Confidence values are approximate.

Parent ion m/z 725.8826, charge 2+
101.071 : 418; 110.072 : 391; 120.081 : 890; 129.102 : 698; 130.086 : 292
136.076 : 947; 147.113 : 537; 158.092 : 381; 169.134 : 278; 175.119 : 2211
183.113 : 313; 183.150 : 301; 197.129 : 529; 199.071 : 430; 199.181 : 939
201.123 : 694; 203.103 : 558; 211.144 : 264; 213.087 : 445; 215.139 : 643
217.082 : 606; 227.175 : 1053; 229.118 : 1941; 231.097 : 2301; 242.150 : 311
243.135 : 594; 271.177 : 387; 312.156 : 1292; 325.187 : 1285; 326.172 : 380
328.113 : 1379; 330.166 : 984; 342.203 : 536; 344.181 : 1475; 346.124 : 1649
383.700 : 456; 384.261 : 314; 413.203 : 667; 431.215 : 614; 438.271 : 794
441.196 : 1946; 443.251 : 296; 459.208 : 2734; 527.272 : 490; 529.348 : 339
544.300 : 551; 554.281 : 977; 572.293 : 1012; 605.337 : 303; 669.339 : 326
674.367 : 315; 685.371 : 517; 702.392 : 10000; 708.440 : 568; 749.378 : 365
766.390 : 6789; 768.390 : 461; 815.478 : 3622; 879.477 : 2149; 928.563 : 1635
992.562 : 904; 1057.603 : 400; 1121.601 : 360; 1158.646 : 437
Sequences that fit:
#1 IDTEILPSLFM[Oxidation]R (0.99)
Modifications: oxidation on M11; Elemental formula: C65H107N15O20S; Calculated mass: 1449.7538 Da; Precursor mass error: -2.1 ppm; Share of listed intensity explained: 71%; Bond coverage: 7 of 11; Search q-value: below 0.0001; Source protein: Mediator of RNA polymerase II transcription subunit 16 (MED16, Q9Y2X0); Taxon: Homo sapiens; Measured neutral mass: 1449.751 Da
Annotated peaks:
| m/z | ion |
|---|---|
| 120.081 | F immonium |
| 158.092 | y1-NH3 |
| 175.119 | y1 |
| 201.123 | a2 |
| 229.118 | b2 |
| 312.156 | b3-H2O |
| 326.172 | internal TEI-H2O |
| 328.113 | internal DTE-H2O |
| 330.166 | b3 |
| 344.181 | internal TEI |
| 346.124 | internal DTE |
| 383.700 | y6²⁺ |
| 431.215 | a4 |
| 441.196 | b4-H2O |
| 459.208 | b4 |
| 544.300 | a5 |
| 554.281 | b5-H2O |
| 572.293 | b5 |
| 605.337 | y5-CH4SO |
| 669.339 | y5 |
| 685.371 | b6 |
| 702.392 | y6-CH4SO |
| 766.390 | y6 |
| 815.478 | y7-CH4SO |
| 879.477 | y7 |
| 928.563 | y8-CH4SO |
| 992.562 | y8 |
| 1057.603 | y9-CH4SO |
| 1121.601 | y9 |
| 1158.646 | y10-CH4SO |

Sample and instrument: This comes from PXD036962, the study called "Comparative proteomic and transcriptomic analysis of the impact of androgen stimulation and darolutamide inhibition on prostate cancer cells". Derived from Homo sapiens. The sample: strain: VCaP; material: prostate cancer cell line. The digest was prepared with trypsin. The instrument in this experiment was Q Exactive Plus; ions were fragmented by HCD.